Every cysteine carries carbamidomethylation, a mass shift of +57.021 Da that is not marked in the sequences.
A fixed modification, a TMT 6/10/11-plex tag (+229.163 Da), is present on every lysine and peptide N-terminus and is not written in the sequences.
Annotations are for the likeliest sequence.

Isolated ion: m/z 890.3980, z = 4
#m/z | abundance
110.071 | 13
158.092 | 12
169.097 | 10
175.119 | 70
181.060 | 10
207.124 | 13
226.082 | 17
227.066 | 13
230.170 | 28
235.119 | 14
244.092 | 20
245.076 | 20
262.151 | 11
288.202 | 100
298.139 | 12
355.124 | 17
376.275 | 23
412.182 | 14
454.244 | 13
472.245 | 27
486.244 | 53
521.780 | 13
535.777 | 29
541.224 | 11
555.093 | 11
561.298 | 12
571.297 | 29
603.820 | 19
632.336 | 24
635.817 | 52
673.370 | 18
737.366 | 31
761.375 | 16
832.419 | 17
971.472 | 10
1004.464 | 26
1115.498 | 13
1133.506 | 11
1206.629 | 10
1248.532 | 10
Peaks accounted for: 288.202 y2 | 175.119 y1 | 486.244 b7 2+ | 635.817 b10 2+ | 737.366 b5 | 535.777 b8 2+ | 571.297 b9 2+ | 230.170 intact tag | 1004.464 y10 | 632.336 y6 | 245.076 DE internal | 244.092 EN internal | 673.370 b5-CH4SO | 226.082 EN-H2O internal | 832.419 y8 | 761.375 y7 | 412.182 PAEN internal | 235.119 PH internal | 207.124 PH-CO internal | 110.071 immonium H | 227.066 DE-H2O internal | 1115.498 y11-H2O | 158.092 y1-NH3 | 561.298 y5 | 298.139 AEP internal | 1133.506 y11 | 541.224 PAENE internal | 971.472 b7 | 1248.532 y12 | 1206.629 b10-CH4SO | 169.097 PA internal
Best hit: TAM(+15.99)STPHVAEPAENEQDEQDEN(+0.98)GAEASADLR
ID confidence: 0.85
PTMs: oxidation on M3 and deamidation on N22
Monoisotopic mass: 3557.5539 Da
Precursor error: +2.5 ppm
Share of listed intensity explained: 84%
Bonds covered: 14 of 30
Organism: Homo sapiens
Precursor neutral mass: 3557.563 Da

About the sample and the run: Origin (species): Homo sapiens. Sample details: strain: KKU-055; material: biliary tract cancer cells; extract: whole proteome. Protease for the digest: trypsin. The experiment used Q Exactive as its mass spectrometer.